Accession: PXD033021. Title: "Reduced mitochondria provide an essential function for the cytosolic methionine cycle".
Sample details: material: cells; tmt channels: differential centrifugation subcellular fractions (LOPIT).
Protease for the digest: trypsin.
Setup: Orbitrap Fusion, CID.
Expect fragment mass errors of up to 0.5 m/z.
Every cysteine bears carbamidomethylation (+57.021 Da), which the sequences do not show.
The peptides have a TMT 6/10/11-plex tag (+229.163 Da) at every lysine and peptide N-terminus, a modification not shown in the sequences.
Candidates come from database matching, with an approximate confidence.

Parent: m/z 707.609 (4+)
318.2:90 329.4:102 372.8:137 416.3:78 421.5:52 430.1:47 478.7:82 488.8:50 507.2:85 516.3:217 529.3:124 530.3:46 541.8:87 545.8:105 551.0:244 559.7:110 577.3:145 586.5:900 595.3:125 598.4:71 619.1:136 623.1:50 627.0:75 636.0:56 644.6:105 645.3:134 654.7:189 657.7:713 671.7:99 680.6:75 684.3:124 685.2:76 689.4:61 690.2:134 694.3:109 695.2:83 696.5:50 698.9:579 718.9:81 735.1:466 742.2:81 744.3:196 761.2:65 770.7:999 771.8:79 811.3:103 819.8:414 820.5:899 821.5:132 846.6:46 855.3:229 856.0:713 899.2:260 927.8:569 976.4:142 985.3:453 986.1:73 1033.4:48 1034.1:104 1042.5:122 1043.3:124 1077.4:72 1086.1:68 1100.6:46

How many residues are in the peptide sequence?
Residue count: 25.

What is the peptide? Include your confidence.
VSLGASDDGSAVATMMEMLHVLAHR [very strong, 99%]

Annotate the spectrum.
y5 = 595.3; y8 +MLH = 976.4; y8++ = 488.8; y11++ +MME = 684.3; y12++ +T = 735.1; y13++ +A = 770.7; y14++ +V = 819.8; y15++ +A = 855.3; y16++ +S = 899.2; y17++ +G = 927.8; y18++ +D = 985.3; y19++ +D = 1042.5; y20++ +S = 1086.1; b2 +VS = 416.3; b3 +L = 529.3; b6 +GAS = 744.3; b6++ = 372.8; y5-H2O = 577.3; b3 isotope = 530.3

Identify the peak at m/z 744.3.
The m/z 744.3 peak is b6, meaning the first 6 residues (VSLGAS), charge 1+.